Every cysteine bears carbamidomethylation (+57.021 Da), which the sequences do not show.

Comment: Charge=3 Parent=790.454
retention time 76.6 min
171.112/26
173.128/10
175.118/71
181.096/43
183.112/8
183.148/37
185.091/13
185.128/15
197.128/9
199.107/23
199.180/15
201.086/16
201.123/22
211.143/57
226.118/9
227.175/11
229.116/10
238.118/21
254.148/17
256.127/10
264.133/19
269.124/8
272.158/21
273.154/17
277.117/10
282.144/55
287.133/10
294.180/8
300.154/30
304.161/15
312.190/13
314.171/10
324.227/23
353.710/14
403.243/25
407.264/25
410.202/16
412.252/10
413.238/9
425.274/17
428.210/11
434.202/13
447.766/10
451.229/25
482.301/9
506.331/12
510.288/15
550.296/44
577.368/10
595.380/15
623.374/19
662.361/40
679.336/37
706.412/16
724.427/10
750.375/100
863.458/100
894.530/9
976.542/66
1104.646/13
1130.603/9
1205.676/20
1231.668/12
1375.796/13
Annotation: nothing assigned
Peptide matches: no reliable match

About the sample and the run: Proteins were subjected to digestion with trypsin. Fragmentation type: HCD.